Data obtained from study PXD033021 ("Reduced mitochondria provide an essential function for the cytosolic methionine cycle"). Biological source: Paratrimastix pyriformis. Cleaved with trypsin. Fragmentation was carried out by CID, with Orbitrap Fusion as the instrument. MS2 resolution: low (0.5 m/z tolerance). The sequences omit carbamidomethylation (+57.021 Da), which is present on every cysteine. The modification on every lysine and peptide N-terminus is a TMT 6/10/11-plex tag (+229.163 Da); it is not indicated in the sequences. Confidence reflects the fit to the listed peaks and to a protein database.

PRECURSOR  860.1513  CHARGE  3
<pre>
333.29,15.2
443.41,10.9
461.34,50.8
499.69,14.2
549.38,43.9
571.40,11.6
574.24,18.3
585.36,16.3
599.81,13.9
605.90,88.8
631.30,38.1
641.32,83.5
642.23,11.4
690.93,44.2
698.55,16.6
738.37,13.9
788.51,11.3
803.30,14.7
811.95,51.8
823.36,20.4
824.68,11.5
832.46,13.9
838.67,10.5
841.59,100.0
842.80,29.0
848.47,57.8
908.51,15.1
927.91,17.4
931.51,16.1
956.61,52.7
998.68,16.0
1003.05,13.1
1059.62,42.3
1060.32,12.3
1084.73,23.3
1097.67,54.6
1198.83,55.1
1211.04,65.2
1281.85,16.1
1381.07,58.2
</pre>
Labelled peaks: 333.29 = y3 +GTR, 461.34 = y4 +Q, 574.24 = y5 +I, 631.30 = y6 +G, 841.59 = y8 +PL, 956.61 = y9 +D, 1084.73 = y10 +Q, 1198.83 = y11 +N, 599.81 = y11++, 585.36 = b3 +EIL, 698.55 = b4 +L, 998.68 = b7 +NGE, 1097.67 = b8 +V, 1211.04 = b9 +I, 1281.85 = b10 +A, 1381.07 = b11 +V, 690.93 = b11++, 811.95 = b13++ +NQ, 1003.05 = b17++, 1059.62 = b18++ +I, 443.41 = y4-H2O, 824.68 = y8-NH3, 803.30 = b13-H2O++
Candidate peptides: {"EILLNGEVIAVNQDPLGIQGTR": "firm"}
Modifications: only the fixed ones; Formula: C110[13C]4H193N30[15N]O36; Share of listed intensity explained: 63%; Backbone bonds with an ion: 14 of 21; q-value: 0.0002; Species: Paratrimastix pyriformis; Order taken from the database: E1-L3, N5-E7, P15-L16, G20-R22